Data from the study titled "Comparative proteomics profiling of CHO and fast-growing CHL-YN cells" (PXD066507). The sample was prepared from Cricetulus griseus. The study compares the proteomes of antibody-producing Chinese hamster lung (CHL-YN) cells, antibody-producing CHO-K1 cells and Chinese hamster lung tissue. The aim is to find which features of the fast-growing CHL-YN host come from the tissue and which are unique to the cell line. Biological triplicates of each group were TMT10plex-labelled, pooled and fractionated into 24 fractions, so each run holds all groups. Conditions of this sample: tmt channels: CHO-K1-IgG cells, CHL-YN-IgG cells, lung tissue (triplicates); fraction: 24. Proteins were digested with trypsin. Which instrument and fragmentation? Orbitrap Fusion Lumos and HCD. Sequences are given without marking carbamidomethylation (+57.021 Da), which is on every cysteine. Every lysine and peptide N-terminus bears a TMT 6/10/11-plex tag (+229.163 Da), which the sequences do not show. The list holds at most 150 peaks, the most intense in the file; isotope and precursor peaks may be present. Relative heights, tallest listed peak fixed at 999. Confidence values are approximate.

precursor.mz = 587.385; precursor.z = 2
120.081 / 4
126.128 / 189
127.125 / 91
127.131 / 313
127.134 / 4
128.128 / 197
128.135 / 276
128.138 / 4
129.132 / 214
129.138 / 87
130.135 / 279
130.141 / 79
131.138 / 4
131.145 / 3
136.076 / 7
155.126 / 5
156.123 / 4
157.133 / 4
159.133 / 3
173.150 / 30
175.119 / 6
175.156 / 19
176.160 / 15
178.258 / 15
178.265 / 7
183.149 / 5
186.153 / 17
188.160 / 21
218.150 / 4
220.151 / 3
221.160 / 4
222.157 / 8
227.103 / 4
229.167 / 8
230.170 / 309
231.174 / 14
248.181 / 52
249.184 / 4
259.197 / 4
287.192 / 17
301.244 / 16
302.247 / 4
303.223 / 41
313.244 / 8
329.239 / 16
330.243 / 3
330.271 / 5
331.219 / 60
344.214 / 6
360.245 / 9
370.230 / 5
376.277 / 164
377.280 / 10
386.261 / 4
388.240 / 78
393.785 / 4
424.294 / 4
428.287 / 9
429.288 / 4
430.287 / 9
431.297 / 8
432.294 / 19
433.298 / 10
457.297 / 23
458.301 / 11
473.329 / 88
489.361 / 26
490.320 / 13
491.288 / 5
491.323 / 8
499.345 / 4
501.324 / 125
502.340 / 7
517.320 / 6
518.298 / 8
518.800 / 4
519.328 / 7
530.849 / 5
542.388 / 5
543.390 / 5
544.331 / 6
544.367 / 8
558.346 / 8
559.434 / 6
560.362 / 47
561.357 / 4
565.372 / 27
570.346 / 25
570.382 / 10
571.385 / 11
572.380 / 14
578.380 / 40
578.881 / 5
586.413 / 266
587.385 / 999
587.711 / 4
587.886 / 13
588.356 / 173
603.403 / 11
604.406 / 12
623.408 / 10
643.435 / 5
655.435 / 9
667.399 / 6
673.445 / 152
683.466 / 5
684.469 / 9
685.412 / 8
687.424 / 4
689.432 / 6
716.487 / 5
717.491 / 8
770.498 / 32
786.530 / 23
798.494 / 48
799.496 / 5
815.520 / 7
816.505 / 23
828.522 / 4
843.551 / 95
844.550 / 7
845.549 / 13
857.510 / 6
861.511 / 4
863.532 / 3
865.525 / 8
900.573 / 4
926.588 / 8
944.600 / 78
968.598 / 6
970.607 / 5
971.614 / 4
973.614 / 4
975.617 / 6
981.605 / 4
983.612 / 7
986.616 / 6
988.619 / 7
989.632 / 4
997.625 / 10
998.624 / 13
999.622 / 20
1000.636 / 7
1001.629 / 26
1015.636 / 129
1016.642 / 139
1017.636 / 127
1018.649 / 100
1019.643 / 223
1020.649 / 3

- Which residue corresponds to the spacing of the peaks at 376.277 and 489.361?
  Delta = 113.084; match: leucine or isoleucine (L/I) (residue mass 113.084).

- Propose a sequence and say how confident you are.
  TGLSPLK
ID confidence: 85%

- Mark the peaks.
  376.277 → y1
489.361 → y2
673.445 → y4
786.530 → y5
843.551 → y6
331.219 → b1
388.240 → b2
501.324 → b3
685.412 → b5
798.494 → b6
655.435 → y4-H2O
370.230 → b2-H2O
570.346 → b4-H2O
667.399 → b5-H2O
303.223 → a1
360.245 → a2
473.329 → a3
770.498 → a6
578.380 → precursor-H2O 2+
587.385 → precursor 2+
230.170 → cleaved tag
126.128 → tag reporter
127.125 → tag reporter
127.131 → tag reporter
127.134 → tag reporter
128.128 → tag reporter
128.135 → tag reporter
128.138 → tag reporter
129.132 → tag reporter
129.138 → tag reporter
130.135 → tag reporter
130.141 → tag reporter
131.138 → tag reporter
131.145 → tag reporter
231.174 → cleaved tag iso1
377.280 → y1 iso1
578.881 → precursor-H2O 2+ iso1
587.886 → precursor 2+ iso1
799.496 → b6 iso1
844.550 → y6 iso1

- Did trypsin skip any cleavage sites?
  No, none.

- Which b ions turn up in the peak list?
  b1, b2, b3, b5 and b6.

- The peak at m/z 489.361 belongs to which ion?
  m/z 489.361: y2, the last 2 residues (LK), charge 1+.